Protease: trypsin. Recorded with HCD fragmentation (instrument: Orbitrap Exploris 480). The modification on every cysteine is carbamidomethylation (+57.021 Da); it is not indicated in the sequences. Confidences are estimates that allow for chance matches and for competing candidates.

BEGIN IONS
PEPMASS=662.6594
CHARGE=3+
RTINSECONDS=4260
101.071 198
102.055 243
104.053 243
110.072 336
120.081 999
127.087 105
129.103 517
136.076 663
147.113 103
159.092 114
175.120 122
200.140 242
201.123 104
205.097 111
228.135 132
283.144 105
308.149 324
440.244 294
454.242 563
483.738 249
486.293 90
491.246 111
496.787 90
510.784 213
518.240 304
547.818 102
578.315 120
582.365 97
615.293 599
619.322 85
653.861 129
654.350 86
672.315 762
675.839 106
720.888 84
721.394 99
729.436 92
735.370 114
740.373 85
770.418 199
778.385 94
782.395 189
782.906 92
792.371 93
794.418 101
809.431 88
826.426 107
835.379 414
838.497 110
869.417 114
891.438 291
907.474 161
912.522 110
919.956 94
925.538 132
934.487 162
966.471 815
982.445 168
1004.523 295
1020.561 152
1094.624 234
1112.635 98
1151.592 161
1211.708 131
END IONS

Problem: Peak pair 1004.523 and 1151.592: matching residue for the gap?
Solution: The separation is 147.069, consistent with phenylalanine (F) at residue mass 147.068.

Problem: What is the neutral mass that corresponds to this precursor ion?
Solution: Result 1984.956 Da; calc: (m/z − 1.00728) × 3.

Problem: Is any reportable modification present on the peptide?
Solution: No modification to report.

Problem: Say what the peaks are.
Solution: imm(M) = 104.053 | imm(F) = 120.081 | y1-H2O = 129.103 | imm(Y) = 136.076 | y1 = 147.113 | b2 = 205.097 | y6++ = 308.149 | y5 = 518.240 | internal-PSKGVL = 582.365 | y6 = 615.293 | y7 = 672.315 | b8 = 792.371 | y8 = 835.379 | b9 = 891.438 | y18++ = 919.956 | y9 = 982.445 | b10 = 1004.523 | b11 = 1151.592

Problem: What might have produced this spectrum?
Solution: FGMSPSKGVLFYGPPGCGK
Certainty: 0.99

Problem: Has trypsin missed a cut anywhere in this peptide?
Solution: The count is 1, after K7.

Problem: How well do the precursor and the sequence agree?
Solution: That is an error of +1.2 ppm, since the calculated m/z is 662.6586.

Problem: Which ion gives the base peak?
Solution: m/z 120.081 is labelled imm(F), which refers to the immonium ion of phenylalanine.

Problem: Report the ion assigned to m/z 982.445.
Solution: Ion: y9. m/z: 982.445. Corresponds to the last 9 residues (FYGPPGCGK), charge 1+.